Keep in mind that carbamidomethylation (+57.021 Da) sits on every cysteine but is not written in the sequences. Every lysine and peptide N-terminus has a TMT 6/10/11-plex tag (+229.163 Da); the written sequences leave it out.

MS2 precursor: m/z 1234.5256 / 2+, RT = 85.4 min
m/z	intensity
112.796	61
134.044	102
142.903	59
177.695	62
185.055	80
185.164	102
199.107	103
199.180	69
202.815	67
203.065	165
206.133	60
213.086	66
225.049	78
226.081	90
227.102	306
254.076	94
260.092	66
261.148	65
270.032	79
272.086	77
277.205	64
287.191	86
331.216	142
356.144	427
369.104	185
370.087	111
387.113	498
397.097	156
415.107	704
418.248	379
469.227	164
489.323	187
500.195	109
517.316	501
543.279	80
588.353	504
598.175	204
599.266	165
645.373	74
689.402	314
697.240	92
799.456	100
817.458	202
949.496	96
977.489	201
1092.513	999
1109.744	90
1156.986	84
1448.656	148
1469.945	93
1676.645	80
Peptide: TSVATQCDPEEIIVLS(ph)DS(ph)D
Match probability: 99%
Lower-ranked matches: none
Modified residues: phosphorylation on S16 and phosphorylation on S18; Calculated mass: 2467.0317 Da; Share of listed intensity explained: 58%; Backbone bonds with an ion: 9 of 18; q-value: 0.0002; From protein: Death domain-associated protein 6 (DAXX, Q9UER7); Position in protein: 722-740; Measured neutral mass: 2467.037 Da; Residues the ladder does not order: P9-S18
Fragment annotation: 134.04 (y1+); 199.11 (internal-PE-CO); 203.07 (y2-H3PO4+); 213.09 (internal-DP); 227.10 (internal-PE); 331.22 (b1+); 356.14 (internal-PEE); 418.25 (b2+); 469.23 (internal-PEEI); 489.32 (a3+); 517.32 (b3+); 588.35 (b4+); 598.18 (y5-H3PO4+); 689.40 (b5+); 697.24 (y6-H3PO4+); 799.46 (b6-H2O+); 817.46 (b6+); 949.50 (a7+); 977.49 (b7+); 1092.51 (b8+)

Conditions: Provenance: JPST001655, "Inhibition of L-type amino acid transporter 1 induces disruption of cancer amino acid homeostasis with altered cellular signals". The sample under study is from Homo sapiens. The sample: material: biliary tract cancer cells; strain: KKU-100; time: 30 min; extract: Fe(III)-IMAC phosphopeptide enrichment. Protease: trypsin. Instrument: Q Exactive.